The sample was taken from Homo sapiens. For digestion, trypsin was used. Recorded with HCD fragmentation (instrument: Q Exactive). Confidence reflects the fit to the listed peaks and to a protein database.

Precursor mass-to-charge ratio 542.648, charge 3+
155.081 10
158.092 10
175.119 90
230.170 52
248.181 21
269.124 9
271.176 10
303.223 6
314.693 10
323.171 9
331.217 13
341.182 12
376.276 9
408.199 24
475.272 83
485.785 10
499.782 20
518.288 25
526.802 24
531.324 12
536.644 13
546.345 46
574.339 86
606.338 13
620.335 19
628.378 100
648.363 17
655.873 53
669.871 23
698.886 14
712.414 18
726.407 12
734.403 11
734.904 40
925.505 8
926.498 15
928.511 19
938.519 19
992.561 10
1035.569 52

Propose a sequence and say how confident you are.
(+229.16)-TSGVPGNRPGSVIR
Probability correct: 0.99

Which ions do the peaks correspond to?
{"628.38": "y6", "175.12": "y1", "574.34": "b4", "475.27": "b3", "230.17": "cleaved tag", "1035.57": "y10-17", "546.35": "a4", "518.29": "y10-17^2", "526.80": "y10^2", "669.87": "b12^2", "499.78": "b8^2", "620.34": "b11^2", "938.52": "y9-17", "648.36": "y13^2", "536.64": "precursor-18^3", "331.22": "b1", "341.18": "internal SGVP", "531.32": "y5", "726.41": "b13^2", "155.08": "internal PG", "271.18": "y2-17", "158.09": "y1-17", "314.69": "y6^2", "269.12": "internal PGN", "303.22": "a1"}

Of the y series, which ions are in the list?
y1, y5, y6, y10 and y13.

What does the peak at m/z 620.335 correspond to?
The signal at m/z 620.335 is annotated b11^2: the first 11 residues (TSGVPGNRPGS), charge 2+.

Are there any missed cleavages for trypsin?
Zero.